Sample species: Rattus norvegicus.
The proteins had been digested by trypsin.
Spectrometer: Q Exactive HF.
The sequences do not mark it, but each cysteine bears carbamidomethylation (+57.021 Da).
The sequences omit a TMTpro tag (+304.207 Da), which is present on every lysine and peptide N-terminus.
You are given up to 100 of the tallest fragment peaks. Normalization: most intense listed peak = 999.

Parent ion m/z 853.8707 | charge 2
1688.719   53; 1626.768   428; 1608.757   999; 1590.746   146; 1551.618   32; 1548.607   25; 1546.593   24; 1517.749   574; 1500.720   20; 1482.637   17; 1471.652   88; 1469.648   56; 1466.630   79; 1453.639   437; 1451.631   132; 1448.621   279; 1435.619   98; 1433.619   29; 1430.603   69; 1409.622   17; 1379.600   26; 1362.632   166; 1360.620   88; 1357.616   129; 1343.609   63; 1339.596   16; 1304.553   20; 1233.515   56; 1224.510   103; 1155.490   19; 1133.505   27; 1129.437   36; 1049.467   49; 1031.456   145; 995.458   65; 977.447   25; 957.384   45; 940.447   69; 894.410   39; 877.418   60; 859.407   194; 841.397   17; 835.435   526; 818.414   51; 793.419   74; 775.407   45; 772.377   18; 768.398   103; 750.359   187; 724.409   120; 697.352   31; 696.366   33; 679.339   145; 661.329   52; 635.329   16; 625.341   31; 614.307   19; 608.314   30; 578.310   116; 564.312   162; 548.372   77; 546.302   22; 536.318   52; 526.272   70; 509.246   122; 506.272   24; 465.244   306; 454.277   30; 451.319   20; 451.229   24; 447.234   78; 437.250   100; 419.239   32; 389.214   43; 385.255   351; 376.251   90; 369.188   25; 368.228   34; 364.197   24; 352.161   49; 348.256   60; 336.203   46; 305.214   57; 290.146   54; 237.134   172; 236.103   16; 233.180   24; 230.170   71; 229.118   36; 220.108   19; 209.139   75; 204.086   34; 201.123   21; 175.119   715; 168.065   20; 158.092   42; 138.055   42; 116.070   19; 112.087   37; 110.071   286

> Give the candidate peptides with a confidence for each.
ASDGDSGTCS[Phospho]PLR 0.99

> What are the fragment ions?
y1 = 175.12; y3 = 385.26; y8-H3PO4 = 859.41; b5 = 750.36; y10-H3PO4 = 1031.46; b3 = 578.31; b10-H3PO4 = 1224.51; b1 = 376.25; b8 = 995.46; a1 = 348.26; intact tag = 305.21; y12-H3PO4 = 1233.52; y8 = 957.38; y1-NH3 = 158.09; b7 = 894.41; imm(R-NH3) = 112.09; y10 = 1129.44; y3-NH3 = 368.23; y4-H3PO4 = 454.28; b8-H2O = 977.45; y5-H3PO4 = 614.31; b9 = 1155.49; y7-H3PO4 = 772.38; b4 = 635.33

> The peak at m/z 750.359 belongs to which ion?
m/z: 750.359 | Ion: b5 | Description: the first 5 residues (ASDGD), charge 1+

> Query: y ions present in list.
y1, y3, y8 and y10.

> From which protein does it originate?
Alpha-adducin (Add1, Q63028), residues 422 to 434.

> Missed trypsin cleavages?
Zero.